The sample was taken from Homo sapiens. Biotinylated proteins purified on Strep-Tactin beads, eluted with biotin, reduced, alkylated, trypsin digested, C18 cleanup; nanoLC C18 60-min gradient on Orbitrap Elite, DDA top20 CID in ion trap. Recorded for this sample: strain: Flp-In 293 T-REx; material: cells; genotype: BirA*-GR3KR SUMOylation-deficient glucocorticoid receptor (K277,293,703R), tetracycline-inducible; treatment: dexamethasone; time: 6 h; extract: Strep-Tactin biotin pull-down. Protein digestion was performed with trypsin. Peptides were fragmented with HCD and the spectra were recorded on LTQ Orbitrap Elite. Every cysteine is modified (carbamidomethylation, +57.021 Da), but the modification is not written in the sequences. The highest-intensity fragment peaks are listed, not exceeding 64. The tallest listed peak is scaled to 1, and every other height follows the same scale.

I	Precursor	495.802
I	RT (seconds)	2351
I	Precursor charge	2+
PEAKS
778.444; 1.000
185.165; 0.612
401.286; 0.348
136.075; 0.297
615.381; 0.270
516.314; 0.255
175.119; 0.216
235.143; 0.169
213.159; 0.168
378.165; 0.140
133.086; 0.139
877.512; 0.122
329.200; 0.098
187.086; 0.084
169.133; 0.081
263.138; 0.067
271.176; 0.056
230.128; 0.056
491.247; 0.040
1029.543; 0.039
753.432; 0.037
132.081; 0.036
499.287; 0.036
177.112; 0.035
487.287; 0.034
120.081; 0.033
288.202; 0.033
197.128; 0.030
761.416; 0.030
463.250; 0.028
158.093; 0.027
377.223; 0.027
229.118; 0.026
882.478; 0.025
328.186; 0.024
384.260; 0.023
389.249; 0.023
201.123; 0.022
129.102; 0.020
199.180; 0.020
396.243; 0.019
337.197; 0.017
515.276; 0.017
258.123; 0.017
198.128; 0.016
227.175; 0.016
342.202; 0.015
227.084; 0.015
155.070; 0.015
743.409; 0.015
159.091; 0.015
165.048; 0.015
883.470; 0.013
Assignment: LVYVDLLR (confidence 99%)
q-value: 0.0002
Annotated peaks: [(175.119, "y1"), (288.202, "y2"), (401.286, "y3"), (516.314, "y4"), (615.381, "y5"), (778.444, "y6"), (877.512, "y7"), (213.159, "b2"), (158.093, "y1-NH3"), (271.176, "y2-NH3"), (384.260, "y3-NH3"), (499.287, "y4-NH3"), (761.416, "y6-NH3"), (185.165, "a2"), (487.287, "p-NH3++"), (199.180, "internal-LL-CO"), (201.123, "internal-DL-CO"), (227.175, "internal-LL"), (229.118, "internal-DL"), (235.143, "internal-VY-CO"), (263.138, "internal-VY"), (328.186, "internal-VDL"), (342.202, "internal-DLL"), (378.165, "internal-YVD"), (491.247, "internal-YVDL"), (136.075, "imm(Y)")]